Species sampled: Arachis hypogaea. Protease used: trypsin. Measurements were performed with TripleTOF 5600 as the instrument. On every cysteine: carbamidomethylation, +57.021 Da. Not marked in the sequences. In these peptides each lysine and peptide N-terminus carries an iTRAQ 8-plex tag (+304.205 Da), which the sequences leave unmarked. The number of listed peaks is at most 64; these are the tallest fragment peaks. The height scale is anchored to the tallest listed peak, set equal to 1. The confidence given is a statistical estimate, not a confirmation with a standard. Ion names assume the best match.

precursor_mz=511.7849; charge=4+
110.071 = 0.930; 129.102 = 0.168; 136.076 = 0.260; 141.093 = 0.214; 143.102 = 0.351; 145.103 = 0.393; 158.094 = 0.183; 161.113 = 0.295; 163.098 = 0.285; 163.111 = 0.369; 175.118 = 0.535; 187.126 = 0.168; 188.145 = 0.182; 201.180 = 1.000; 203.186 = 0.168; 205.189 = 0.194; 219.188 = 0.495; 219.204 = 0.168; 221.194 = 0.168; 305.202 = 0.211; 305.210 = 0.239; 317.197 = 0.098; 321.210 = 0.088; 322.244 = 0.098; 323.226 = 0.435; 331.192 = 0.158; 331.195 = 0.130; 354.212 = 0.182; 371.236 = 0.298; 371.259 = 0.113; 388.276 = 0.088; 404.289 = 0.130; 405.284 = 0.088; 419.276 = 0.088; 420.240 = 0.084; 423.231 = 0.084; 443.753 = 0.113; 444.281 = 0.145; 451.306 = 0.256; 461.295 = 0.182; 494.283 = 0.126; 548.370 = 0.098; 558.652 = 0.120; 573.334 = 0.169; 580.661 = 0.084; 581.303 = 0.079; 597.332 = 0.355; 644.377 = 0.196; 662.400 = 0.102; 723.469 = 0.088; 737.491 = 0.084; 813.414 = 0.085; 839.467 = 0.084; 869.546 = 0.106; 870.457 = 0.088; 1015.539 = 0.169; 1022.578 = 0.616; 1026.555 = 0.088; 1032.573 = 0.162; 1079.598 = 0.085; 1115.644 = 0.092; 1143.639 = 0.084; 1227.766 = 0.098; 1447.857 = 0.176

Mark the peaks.
- 175.12: y1
- 371.24: y3
- 597.33: y5
- 331.20: b3^2
- 443.75: b6^2
- 1015.54: b7
- 1447.86: b8
- 558.65: b10^3
- 158.09: y1-17
- 354.21: y3-17
- 573.33: b2-17
- 1022.58: parent^2
- 305.21: tag ion

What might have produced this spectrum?
REAPAGEKPEPVR
Confidence: 99%